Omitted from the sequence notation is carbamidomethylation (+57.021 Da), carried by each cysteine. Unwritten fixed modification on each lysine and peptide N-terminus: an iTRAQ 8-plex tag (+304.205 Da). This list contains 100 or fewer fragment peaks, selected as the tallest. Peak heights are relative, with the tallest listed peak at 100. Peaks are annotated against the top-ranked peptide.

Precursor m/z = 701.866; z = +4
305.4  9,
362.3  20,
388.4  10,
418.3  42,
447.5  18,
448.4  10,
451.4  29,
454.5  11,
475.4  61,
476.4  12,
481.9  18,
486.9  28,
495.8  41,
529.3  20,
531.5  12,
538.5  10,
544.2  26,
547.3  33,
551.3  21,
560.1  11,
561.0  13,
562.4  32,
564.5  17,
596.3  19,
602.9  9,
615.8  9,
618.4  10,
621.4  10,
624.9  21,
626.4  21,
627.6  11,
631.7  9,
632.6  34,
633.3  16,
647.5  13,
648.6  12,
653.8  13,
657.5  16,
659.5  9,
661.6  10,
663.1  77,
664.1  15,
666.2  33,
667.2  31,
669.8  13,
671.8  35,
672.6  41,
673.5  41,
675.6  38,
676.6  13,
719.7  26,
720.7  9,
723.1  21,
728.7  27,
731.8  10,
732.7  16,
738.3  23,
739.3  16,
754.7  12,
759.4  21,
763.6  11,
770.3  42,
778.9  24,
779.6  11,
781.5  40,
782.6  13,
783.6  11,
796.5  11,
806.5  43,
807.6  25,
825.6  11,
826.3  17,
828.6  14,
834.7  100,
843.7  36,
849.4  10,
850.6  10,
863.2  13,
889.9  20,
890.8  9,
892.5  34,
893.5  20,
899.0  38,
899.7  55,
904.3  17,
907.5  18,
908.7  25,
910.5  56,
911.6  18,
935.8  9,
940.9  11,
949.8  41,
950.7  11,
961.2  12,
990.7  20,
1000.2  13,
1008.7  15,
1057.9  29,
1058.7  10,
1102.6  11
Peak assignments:
418.3  y4
547.3  y5
781.5  y7
910.5  y8
728.7  y10(2+)
778.9  y11(2+)
843.7  y12(2+)
949.8  y14(2+)
1000.2  y15(2+)
362.3  b1
475.4  b2
562.4  b3
806.5  b5
907.5  b6
675.6  b10(2+)
529.3  y5-18
476.4  b2 iso1
782.6  y7 iso1
807.6  b5 iso1
911.6  y8 iso1
Top candidate: GLSEDTT(-h2o)EETLKESFEGSVR [weak, 40%] / GLSEDTTE(-h2o)ETLKESFEGSVR [very weak, 25%] / GLSEDTTEE(-h2o)TLKESFEGSVR [very weak, 10%] / GLSEDT(-h2o)TEETLKESFEGSVR [very weak, 5%]
Positional isomers that this scan does not fully resolve.
Neutral mass: 2803.435 Da

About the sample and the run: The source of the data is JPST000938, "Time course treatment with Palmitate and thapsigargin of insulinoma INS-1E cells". The origin of the sample is Rattus rattus. Conditions of this sample: material: INS-1E insulinoma cells; strain: INS-1E. Protein cleavage by trypsin. Instrument: LTQ Orbitrap Velos; fragmentation: CID. Fragments were measured at unit resolution, so match them within 0.5 m/z.